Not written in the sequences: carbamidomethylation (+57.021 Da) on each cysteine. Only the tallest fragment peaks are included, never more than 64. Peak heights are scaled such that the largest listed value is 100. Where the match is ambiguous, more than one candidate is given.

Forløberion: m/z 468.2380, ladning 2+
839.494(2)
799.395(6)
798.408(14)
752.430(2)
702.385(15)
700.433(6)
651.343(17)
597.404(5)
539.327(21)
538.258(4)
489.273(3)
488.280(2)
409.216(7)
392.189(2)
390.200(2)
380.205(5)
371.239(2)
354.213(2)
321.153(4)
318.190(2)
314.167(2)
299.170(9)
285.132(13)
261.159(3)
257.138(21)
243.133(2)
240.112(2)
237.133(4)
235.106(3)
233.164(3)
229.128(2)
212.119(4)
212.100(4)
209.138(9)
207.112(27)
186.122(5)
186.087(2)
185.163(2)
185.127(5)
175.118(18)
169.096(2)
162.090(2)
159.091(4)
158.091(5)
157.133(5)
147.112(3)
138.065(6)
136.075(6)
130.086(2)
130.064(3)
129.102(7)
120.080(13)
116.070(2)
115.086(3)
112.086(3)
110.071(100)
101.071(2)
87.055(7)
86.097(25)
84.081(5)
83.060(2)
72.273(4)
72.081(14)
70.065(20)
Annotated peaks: 175.118 [y1], 409.216 [y3], 538.258 [y4], 651.343 [y5], 798.408 [y6], 285.132 [b2], 158.091 [y1-NH3], 321.153 [y2-NH3], 392.189 [y3-NH3], 380.205 [b3-H2O], 257.138 [a2], 207.112 [int. AY-CO], 233.164 [int. FL-CO], 235.106 [int. AY], 243.133 [int. LE], 261.159 [int. FL], 314.167 [int. LEA], 390.200 [int. FLE], 86.097 [L/I immonium], 110.071 [H immonium], 112.086 [R-NH3 immonium], 120.080 [F immonium], 136.075 [Y immonium]
Proposed sequence: HFLEAYR (confidence 99%)
Modifications: none
Molecular formula: C44H62N12O11
Calculated monoisotopic mass: 934.4661 Da
Precursor mass error: -5.0 ppm
Intensity explained: 59%
Cleavages seen: 5 of 6
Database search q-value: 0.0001
Protein: Nif-specific regulatory protein NifA (nifA, A0A0K2GIZ6)
Protein's organism: Nitrospira moscoviensis
Observed mass: 934.461 Da

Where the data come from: This sample is of Nitrospira moscoviensis origin. Recorded for this sample: run type: fraction series; strain: M-1; genome: NZ_CP011801.1; material: cells; medium: NOB mineral salts medium with nitrite; setting: membrane bioreactor, steady state; extract: soluble protein fraction, high pH reversed-phase fractionated; fraction: high pH fraction 4. Enzymatic digestion was performed using trypsin. Spectra were acquired on Q Exactive.